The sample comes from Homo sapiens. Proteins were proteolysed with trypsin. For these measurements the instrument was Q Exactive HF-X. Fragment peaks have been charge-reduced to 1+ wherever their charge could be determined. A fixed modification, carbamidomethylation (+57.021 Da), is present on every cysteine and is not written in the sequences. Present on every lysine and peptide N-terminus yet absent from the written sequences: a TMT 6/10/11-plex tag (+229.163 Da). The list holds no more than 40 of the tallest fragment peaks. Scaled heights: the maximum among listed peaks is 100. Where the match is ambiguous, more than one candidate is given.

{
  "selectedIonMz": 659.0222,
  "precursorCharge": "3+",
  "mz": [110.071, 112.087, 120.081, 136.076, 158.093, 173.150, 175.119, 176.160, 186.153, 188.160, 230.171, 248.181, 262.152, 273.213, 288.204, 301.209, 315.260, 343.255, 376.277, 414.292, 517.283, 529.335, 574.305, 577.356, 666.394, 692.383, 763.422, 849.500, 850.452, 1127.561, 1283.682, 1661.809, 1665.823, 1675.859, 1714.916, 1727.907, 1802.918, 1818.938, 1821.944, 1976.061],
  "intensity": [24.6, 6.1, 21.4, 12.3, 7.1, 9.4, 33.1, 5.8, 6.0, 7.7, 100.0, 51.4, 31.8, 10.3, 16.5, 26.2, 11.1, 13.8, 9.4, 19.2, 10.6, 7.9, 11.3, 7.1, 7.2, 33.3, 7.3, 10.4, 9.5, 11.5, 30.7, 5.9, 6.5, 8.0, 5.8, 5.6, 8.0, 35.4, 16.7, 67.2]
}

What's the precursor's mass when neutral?
The calculation (m/z − 1.00728) × 3 returns 1974.045 Da.

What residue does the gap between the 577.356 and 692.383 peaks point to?
They sit 115.027 apart, and that matches aspartate (D) (residue mass 115.027).

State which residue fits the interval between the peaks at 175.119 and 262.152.
The distance between the peaks is 87.033, which fits the residue mass of serine (S), 87.032.

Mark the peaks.
175.119,y1 +R
262.152,y2 +S
849.500,y5 +TKE
1283.682,y9
301.209,b1 +A
414.292,b2 +L
577.356,b3 +Y
692.383,b4 +D
763.422,b5 +A
850.452,b6 +S
158.093,y1-NH3
273.213,a1
112.087,immonium R-NH3
120.081,immonium F
136.076,immonium Y
230.171,whole tag

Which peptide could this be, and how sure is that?
ALYDASFETKESR
Certainty: near certain
Next best: -

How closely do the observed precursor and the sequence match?
Error in ppm: -0.8 (calculated m/z 659.0227).

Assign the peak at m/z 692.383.
The ion b4 accounts for m/z 692.383: the first 4 residues (ALYD), charge 1+.

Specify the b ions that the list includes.
b1, b2, b3, b4, b5 and b6.

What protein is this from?
Destrin (DSTN, P60981), residues 83 to 95.